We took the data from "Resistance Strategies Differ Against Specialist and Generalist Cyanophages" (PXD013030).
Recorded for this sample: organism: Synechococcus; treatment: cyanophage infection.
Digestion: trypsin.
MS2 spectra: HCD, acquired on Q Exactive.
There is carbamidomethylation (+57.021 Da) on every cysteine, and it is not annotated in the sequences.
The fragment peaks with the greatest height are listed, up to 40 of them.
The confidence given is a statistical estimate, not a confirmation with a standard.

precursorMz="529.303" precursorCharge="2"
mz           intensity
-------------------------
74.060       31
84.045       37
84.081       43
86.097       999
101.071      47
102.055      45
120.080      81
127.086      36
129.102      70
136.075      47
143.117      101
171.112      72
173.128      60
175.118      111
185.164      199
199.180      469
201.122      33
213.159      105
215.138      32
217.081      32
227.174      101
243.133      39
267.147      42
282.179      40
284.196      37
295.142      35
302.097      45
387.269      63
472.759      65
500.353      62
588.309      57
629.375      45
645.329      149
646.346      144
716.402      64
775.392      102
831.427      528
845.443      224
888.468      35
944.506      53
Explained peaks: 175.12 (y1), 588.31 (y5), 645.33 (y6), 845.44 (y8), 944.51 (y9), 472.76 (y9++), 213.16 (b2), 282.18 (b3-H2O), 185.16 (a2), 143.12 (int. IG-CO), 171.11 (int. IG), 173.13 (int. SI-CO), 201.12 (int. SI), 74.06 (imm. T), 84.05 (imm. Q-NH3), 86.10 (imm. L/I), 101.07 (imm. Q)
Matches: {"LVSIGPQTSR": "99%"}
Mods: none
Monoisotopic mass: 1056.5928 Da
Explained intensity: 52%
Cleavages seen: 5 of 9
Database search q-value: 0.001
Measured neutral mass: 1056.591 Da
Order taken from the database: S3-I4, P6-S9